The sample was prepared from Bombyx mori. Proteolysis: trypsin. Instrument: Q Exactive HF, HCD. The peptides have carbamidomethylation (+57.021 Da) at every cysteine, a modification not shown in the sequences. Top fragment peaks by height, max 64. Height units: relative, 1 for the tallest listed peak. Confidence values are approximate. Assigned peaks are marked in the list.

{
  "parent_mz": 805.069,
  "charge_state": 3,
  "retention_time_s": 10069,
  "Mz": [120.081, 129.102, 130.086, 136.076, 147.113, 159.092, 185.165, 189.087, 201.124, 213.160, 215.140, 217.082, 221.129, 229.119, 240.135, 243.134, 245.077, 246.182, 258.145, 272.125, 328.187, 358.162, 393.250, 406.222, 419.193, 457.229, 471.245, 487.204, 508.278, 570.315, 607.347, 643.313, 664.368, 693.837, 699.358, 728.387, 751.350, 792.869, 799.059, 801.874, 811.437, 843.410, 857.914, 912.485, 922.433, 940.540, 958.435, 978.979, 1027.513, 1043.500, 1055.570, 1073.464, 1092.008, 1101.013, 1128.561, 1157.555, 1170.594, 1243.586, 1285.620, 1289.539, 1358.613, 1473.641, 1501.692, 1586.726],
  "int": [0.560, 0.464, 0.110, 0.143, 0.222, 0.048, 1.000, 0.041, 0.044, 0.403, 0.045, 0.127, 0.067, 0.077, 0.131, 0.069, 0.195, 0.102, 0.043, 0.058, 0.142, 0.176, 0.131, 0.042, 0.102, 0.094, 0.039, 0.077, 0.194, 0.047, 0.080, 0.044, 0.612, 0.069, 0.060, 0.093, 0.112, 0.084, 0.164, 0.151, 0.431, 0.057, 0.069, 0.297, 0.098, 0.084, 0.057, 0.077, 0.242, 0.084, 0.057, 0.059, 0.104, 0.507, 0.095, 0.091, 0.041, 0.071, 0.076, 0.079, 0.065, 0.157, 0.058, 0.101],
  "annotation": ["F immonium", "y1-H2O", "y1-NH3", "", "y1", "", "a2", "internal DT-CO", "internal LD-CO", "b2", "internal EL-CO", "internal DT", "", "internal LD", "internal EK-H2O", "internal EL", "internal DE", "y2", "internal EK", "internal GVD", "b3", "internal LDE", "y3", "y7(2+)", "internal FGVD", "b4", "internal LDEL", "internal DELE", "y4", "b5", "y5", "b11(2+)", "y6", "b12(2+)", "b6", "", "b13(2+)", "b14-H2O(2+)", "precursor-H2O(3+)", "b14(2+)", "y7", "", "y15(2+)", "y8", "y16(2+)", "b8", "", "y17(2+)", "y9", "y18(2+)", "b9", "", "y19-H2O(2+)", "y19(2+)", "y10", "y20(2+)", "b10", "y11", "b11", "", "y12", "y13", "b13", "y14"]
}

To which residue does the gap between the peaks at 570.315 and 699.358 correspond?
The difference is 129.043, which corresponds to glutamate (E), residue mass 129.043.

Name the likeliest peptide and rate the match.
VLDELEKIDDDTDTFGVDFVK
Reliability: near certain

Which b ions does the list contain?
b2, b3, b4, b5, b6, b8, b9, b10, b11, b12, b13 and b14.

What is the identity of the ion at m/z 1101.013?
The ion y19(2+) gives the peak at m/z 1101.013; it corresponds to the last 19 residues (DELEKIDDDTDTFGVDFVK), charge 2+.